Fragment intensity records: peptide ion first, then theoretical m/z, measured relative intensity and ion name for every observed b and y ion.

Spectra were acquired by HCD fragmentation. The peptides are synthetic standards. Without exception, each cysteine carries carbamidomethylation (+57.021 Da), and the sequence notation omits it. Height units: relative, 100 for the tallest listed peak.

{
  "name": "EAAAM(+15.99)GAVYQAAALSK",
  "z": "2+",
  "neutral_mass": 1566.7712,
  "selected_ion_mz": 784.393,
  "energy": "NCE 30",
  "masses": [1078.589,851.462,950.531,272.124,234.145,560.340,418.266,201.087,489.303,1225.625,688.399,343.161,347.229,1021.568,147.113,613.316,490.197,618.255,1150.520,717.324,547.218,1296.662,648.834,1367.699,880.387,684.353],
  "heights": [100,95,61,45,39,33,30,29,29,28,28,26,25,25,18,13,10,9,8,7,7,6,5,4,4,3],
  "assignment": ["y11","y8","y9","b3","y2","y6","y4","b2","y5","y12","y7","b4","y3","y10","y1","y12^2+","b5","b7","b12","b8","b6","y13","y13^2+","y14","b9","y14^2+"]
}

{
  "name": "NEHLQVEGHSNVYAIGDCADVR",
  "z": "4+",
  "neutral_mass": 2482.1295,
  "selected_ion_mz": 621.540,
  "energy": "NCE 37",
  "masses": [274.187,623.284,792.331,672.818,620.282,175.119,566.263,389.214,460.251,850.405,522.747,754.350,735.309,244.093,905.415,907.427,790.370,789.868,721.363,310.645,545.251,415.858],
  "heights": [100,79,73,67,44,40,25,24,23,17,16,15,13,12,11,10,9,8,8,6,5,5],
  "assignment": ["y2","b11^2+","y7","b12^2+","y5","y1","b10^2+","y3","y4","b7","b9^2+","b13^2+","y6","b2","y8","b8","y21^3+","b14^2+","b6","y5^2+","y15^3+","b11^3+"]
}

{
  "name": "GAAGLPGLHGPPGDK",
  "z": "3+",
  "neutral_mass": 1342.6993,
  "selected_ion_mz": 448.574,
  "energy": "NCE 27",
  "masses": [487.756,439.230,877.453,608.328,572.809,129.066,147.113,354.177,467.261,257.124,599.304,570.288,200.103,370.208,974.505,416.214,544.298,707.347,524.283,513.267,319.161,410.719],
  "heights": [100,50,39,30,25,20,15,13,12,11,10,10,9,9,8,8,7,7,6,4,3,3],
  "assignment": ["y10^2+","y9^2+","y9","y13^2+","y12^2+","b2","y1","y7^2+","b6","b4","b14^2+","y6","b3","b5","y10","y4","y11^2+","y7","b7","y5","y3","y8^2+"]
}

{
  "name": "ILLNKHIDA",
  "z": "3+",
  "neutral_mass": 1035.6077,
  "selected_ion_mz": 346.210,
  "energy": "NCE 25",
  "masses": [462.269,405.727,697.363,227.175,205.082,455.225,810.447,583.320,349.185,719.456,360.232,318.166,474.287,416.774,582.397,340.259],
  "heights": [100,74,47,22,21,17,12,11,10,7,6,3,2,1,1,1],
  "assignment": ["y8^2+","y7^2+","y6","b2","y2","y4","y7","y5","y6^2+","b6","b6^2+","y3","b8^2+","b7^2+","b5","b3"]
}

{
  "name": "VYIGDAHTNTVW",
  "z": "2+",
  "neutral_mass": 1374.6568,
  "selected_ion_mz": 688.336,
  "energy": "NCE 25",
  "masses": [205.097,1171.574,263.139,1113.532,1072.506,1000.448,536.757,304.166,376.223,828.400,971.458,1276.596,586.291,943.427,557.270,638.801,857.415,756.367,757.363,486.233,548.271,619.309,433.245],
  "heights": [100,86,84,67,65,50,40,16,12,8,8,7,6,6,6,5,5,5,4,3,3,1,1],
  "assignment": ["y1","b11","b2","y10","b10","y9","b10^2+","y2","b3","y7","b9","y11","b11^2+","y8","y10^2+","y11^2+","b8","b7","y6","b9^2+","b5","b6","b4"]
}

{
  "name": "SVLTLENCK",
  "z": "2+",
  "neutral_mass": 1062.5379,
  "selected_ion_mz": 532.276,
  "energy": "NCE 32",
  "masses": [764.361,187.108,877.445,663.313,147.113,550.229,421.186,307.143,300.192,401.239],
  "heights": [100,90,84,66,42,35,33,26,12,7],
  "assignment": ["y6","b2","y7","y5","y1","y4","y3","y2","b3","b4"]
}

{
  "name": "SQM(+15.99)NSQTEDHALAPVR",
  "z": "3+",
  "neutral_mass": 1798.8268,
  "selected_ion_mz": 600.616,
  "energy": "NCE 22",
  "masses": [792.875,216.098,719.358,662.336,554.791,618.820,363.133,439.746,442.277,504.267,623.244,477.176,382.232,626.398,371.240,587.725,564.208,679.786,175.119,715.304,692.267,878.484,1037.384,763.457,763.831,1108.575],
  "heights": [100,41,36,19,11,10,6,4,4,4,4,4,3,3,3,3,2,2,1,1,1,1,1,1,1,1],
  "assignment": ["y14^2+","b2","y13^2+","y12^2+","y10^2+","y11^2+","b3","y8^2+","y4","y9^2+","b11^2+","b4","y7^2+","y6","y3","b10^2+","b5","b12^2+","y1","b13^2+","b6","y8","b9","y7","b14^2+","y10"]
}

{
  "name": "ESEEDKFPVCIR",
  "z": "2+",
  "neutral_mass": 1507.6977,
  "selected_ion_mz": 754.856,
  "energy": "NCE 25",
  "masses": [644.355,791.423,865.357,690.335,919.518,1034.545,646.819,718.289,590.194,582.298,175.119,448.234,460.263,475.167,1163.588,517.776,346.124,217.082,288.203,547.302,1061.479,1334.593,1292.630,1221.509,962.410],
  "heights": [100,58,31,20,16,14,13,11,11,10,8,8,5,5,5,4,4,3,3,2,2,2,1,1,1],
  "assignment": ["y5","y6","b7","y11^2+","y7","y8","y10^2+","b6","b5","y9^2+","y1","y3","y7^2+","b4","y9","y8^2+","b3","b2","y2","y4","b9","b11","y10","b10","b8"]
}

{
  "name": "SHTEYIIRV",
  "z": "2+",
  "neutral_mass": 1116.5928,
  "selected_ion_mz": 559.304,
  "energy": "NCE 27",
  "masses": [893.509,225.098,792.461,515.788,663.419,500.764,326.146,500.355,455.188,387.271,274.187,731.336,618.252,844.420],
  "heights": [100,86,29,18,17,15,13,7,6,4,4,4,3,1],
  "assignment": ["y7","b2","y6","y8^2+","y5","b8^2+","b3","y4","b4","y3","y2","b6","b5","b7"]
}

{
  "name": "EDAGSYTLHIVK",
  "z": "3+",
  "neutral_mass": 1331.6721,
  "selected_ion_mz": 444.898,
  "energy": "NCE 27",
  "masses": [509.290,710.456,437.263,480.779,609.408,496.324,147.113,544.809,355.732,246.181,873.519,359.265,245.077,602.322,248.666,960.551,1017.573,305.208],
  "heights": [100,67,59,52,32,31,30,26,20,18,17,14,12,9,5,5,4,4],
  "assignment": ["y9^2+","y6","y7^2+","y8^2+","y5","y4","y1","y10^2+","y6^2+","y2","y7","y3","b2","y11^2+","y4^2+","y8","y9","y5^2+"]
}

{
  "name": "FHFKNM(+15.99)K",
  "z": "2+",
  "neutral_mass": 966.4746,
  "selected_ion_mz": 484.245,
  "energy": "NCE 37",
  "masses": [285.135,147.113,683.354,410.710,408.191,432.203,294.148],
  "heights": [100,38,22,18,13,11,10],
  "assignment": ["b2","y1","y5","y6^2+","y3","b3","y2"]
}

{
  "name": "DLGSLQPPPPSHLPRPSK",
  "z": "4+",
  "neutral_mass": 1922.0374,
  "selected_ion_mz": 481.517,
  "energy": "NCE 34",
  "masses": [558.320,606.846,655.372,584.352,229.118,509.793,147.113,1115.632,437.251,1018.579,373.172,404.900,697.436,486.256,614.314,331.198,286.140,461.267,417.751,834.494,1212.685,921.526],
  "heights": [100,76,72,33,21,20,18,18,15,15,11,9,8,8,7,5,5,4,4,3,3,3],
  "assignment": ["y10^2+","y11^2+","y12^2+","y5","b2","y9^2+","y1","y10","y12^3+","y9","b4","y11^3+","y6","b5","b6","y3","b3","y8^2+","y7^2+","y7","y11","y8"]
}